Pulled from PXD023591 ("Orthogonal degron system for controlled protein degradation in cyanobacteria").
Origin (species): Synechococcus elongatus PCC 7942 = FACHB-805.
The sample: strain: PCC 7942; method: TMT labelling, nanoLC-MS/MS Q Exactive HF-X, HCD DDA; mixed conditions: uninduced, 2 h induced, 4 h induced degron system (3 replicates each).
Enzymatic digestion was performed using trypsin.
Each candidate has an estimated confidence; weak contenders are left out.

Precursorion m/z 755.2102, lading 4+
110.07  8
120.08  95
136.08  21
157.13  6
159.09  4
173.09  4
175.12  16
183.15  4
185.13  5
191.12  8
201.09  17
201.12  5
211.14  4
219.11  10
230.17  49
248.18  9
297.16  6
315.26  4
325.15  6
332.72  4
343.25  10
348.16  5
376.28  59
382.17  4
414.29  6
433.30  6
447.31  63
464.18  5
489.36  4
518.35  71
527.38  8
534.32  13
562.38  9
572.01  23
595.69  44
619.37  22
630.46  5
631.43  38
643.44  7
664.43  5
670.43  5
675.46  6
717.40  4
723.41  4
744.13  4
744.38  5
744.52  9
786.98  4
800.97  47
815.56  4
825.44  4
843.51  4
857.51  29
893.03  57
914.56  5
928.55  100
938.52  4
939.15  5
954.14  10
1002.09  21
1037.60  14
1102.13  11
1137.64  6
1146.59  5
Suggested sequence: (+229.16)-LALHLIQRPEAEIAAFAEALLAAK(+229.16) [0.90]
PTMs: a TMT 6/10/11-plex tag on the N-terminus and a TMT 6/10/11-plex tag on K24
Chemical formula: C134[13C]8H235N33[15N]2O36
Theoretical neutral mass: 3016.7843 Da
Share of listed intensity explained: 83%
Species: Synechococcus elongatus
Neutral mass: 3016.812 Da
Interpreted peaks: 110.07: H immonium, 120.08: F immonium, 157.13: internal AL-CO, 173.09: internal EA-CO, 185.13: internal AL, 191.12: internal AF-CO, 201.09: internal EA, 219.11: internal AF, 230.17: whole tag, 315.26: a(1), 332.72: b(4)(2+), 343.25: b(1), 348.16: internal FAE, 376.28: y(1), 414.29: b(2), 447.31: y(2), 518.35: y(3), 527.38: b(3), 534.32: b(12)(3+), 572.01: b(13)(3+), 595.69: b(14)(3+), 619.37: b(15)(3+), 631.43: y(4), 664.43: b(4), 744.52: y(5), 800.97: b(12)(2+), 815.56: y(6), 857.51: b(13)(2+), 893.03: b(14)(2+), 928.55: b(15)(2+), 1002.09: b(16)(2+), 1037.60: b(17)(2+), 1102.13: b(18)(2+), 1137.64: b(19)(2+)